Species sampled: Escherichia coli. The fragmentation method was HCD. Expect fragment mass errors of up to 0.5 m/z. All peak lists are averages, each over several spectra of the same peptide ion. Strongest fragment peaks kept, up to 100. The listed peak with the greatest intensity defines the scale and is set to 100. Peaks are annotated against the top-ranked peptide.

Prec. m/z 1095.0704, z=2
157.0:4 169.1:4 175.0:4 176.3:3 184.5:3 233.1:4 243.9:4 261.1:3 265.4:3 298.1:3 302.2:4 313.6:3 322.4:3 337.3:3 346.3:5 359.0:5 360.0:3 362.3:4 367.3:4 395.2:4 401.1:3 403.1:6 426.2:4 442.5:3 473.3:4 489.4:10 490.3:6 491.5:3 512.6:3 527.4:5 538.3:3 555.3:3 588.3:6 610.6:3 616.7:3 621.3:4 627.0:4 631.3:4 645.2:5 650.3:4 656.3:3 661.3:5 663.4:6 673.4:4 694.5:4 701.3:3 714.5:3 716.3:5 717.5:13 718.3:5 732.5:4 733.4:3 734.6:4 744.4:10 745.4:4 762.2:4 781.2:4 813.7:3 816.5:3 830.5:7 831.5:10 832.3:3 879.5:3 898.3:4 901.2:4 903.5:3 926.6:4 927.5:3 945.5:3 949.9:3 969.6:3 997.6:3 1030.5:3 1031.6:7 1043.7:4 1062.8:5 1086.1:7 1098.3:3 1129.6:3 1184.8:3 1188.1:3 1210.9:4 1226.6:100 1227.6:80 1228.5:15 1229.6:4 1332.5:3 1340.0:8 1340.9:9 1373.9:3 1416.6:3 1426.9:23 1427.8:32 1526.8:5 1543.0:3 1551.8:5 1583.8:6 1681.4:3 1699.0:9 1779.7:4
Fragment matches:
490.3,y4
831.5,y7
1031.6,y9
1340.9,y12
1427.8,y13
714.5,y13++
1699.0,y16
261.1,b2
362.3,b3
663.4,b6
588.3,b5-H2O
744.4,b7-H2O
745.4,b7-H2O M+1
832.3,y7 M+1
Peptide: IFTEDGVSIPVTVIEVEAN(deam)R
Confidence: 0.99
PTMs: deamidation on N19
Formula: C97H157N23O34
Theoretical neutral mass: 2188.1263 Da
Explained intensity: 17%